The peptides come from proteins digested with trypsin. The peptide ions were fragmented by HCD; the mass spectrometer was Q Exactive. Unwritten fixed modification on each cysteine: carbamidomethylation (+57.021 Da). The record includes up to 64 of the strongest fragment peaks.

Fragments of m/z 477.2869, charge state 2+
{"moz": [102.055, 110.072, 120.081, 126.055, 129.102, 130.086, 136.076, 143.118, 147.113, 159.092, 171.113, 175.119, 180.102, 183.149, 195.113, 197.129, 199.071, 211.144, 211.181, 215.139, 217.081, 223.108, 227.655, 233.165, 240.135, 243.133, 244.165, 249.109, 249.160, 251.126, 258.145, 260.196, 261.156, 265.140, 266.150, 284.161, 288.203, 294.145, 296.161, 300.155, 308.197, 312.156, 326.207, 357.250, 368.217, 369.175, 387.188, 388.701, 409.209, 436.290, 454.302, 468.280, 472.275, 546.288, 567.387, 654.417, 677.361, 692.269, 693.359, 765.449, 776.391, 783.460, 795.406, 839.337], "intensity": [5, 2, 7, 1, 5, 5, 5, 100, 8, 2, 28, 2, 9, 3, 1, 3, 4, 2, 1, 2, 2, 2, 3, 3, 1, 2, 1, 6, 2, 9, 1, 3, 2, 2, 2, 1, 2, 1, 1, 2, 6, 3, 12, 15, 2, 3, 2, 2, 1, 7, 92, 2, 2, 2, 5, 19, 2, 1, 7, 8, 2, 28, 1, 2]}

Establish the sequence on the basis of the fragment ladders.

The 2+ precursor ion, m/z 477.2869, has neutral mass 952.559 Da.

y ions: C-terminus first, starting mass water plus a proton (19.018):
y1 147.113: +128.095 = K
y2 260.196: +113.083 = L/I
y3 357.250: +97.054 = P
y4 454.302: +97.052 = P
y5 567.387: +113.085 = L/I
y6 654.417: +87.030 = S
y7 783.460: +129.043 = E
Between the last y ion and the whole peptide (MH+): 170.11 = a gap that may be A + V, or G + L/I (this step gives no order)

b series (read from the N-terminus; start 1.007, a proton):
b2 171.113: +170.106 = a gap that may be A + V, or G + L/I (this step gives no order)
b3 300.155: +129.042 = E
b4 387.188: +87.033 = S

Partial sequence: <170.106>ESLPPLK. Read L as L or I.

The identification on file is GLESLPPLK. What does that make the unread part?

Gap 170.106 -> GL (170.106)
Total: 952.559 Da calculated, 952.559 Da from the precursor.

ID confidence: 99%
Peak assignments:
m/z 143.118: a2
m/z 454.302: y4
m/z 171.113: b2
m/z 783.460: y7
m/z 654.417: y6
m/z 357.250: y3
m/z 147.113: y1
m/z 765.449: y7-H2O
m/z 436.290: y4-H2O
m/z 308.197: int. LPP
m/z 129.102: y1-H2O
m/z 102.055: imm(E)
m/z 567.387: y5
m/z 130.086: y1-NH3
m/z 199.071: int. ES-H2O
m/z 183.149: int. LP-CO
m/z 260.196: y2
m/z 369.175: b4-H2O
m/z 227.655: y4++
m/z 211.144: int. LP
m/z 468.280: parent-H2O++
m/z 300.155: b3
m/z 217.081: int. ES
m/z 243.133: int. LE
m/z 215.139: int. LE-CO
m/z 387.188: b4
m/z 195.113: int. PP